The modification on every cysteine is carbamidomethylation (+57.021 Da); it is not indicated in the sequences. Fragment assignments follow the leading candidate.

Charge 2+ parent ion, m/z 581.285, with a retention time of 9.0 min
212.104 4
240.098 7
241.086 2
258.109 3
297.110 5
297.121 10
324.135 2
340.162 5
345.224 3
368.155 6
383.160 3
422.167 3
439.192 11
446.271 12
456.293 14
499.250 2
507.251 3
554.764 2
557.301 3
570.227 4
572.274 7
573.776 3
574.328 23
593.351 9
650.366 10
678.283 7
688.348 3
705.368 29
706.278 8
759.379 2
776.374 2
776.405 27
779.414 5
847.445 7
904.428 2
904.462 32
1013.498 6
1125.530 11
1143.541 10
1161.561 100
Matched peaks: b_2-H2O at 240.098 | b_2 at 258.109 | b_3-H2O at 297.121 | y_3 at 345.224 | b_4-H2O at 368.155 | b_5-H2O at 439.192 | y_4 at 446.271 | y_5-NH3 at 557.301 | b_6-H2O at 570.227 | precursor-H2O++ at 572.274 | y_5 at 574.328 | y_6-NH3 at 688.348 | y_6 at 705.368 | y_7-NH3 at 759.379 | y_7 at 776.405 | y_8 at 847.445 | y_9 at 904.462 | precursor at 1161.561
Sequences that fit:
1. EQGAAMQTAVR (prob. 0.99)
Intensity explained: 71%
Backbone bonds with an ion: 7 of 10
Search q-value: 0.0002
Source protein: Hydroxyethylthiazole kinase (thiM, B2UP55)
Location: 78-88
Protein's organism: Akkermansia muciniphila
Order taken from the database: E1-Q2, A9-R11

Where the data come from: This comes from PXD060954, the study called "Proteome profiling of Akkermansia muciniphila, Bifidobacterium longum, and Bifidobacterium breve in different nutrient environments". Species: Akkermansia muciniphila ATCC BAA-835. The study asks how glycans shape growth and protein expression of Akkermansia muciniphila, Bifidobacterium breve and Bifidobacterium longum in monoculture and pairwise co-culture. Cultures were grown anaerobically for 24 h in BHI base medium alone or with glucose + N-acetylglucosamine, mucin or arabinoxylan, with three biological replicates each, and analysed by label-free proteomics. Sample details: strain: ATCC BAA-835; treatment: monoculture; medium: BHI base medium; material: cell pellet; time: 24 h. The digesting enzyme was trypsin. Spectra were acquired on timsTOF Pro.